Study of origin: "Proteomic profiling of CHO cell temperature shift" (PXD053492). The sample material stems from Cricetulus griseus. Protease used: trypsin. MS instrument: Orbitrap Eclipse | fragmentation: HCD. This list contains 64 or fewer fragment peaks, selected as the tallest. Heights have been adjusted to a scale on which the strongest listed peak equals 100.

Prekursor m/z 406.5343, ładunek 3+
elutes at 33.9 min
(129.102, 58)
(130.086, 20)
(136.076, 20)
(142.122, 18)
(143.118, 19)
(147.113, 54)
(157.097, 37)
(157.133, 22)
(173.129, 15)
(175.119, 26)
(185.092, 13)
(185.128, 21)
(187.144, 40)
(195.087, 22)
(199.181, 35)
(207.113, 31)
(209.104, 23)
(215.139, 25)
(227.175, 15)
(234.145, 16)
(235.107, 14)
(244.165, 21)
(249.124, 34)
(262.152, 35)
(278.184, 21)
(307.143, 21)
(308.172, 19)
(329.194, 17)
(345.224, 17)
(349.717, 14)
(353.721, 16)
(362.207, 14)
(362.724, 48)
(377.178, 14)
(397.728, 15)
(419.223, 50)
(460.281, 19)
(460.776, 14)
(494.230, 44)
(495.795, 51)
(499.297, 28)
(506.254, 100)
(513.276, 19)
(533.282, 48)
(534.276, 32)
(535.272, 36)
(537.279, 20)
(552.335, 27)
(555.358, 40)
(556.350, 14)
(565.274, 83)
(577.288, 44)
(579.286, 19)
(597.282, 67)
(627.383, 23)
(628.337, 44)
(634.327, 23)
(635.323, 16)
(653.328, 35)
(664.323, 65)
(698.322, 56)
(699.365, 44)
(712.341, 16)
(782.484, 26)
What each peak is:
147.113	y1
362.207	y4
419.223	y5
506.254	y6
653.328	y7
195.087	b2
308.172	b3
494.230	b5
565.274	b6
712.341	b7
129.102	y1-H2O
130.086	y1-NH3
635.323	y7-H2O
537.279	a6
Candidates:
1) HGIEGAFSGSGAK (prob. 99%)
Modified residues: none
Calculated monoisotopic mass: 1216.5836 Da
Error: -2.1 ppm
Share of listed intensity explained: 28%
Cleavages seen: 8 of 12
Specificity: one end was not made by the enzyme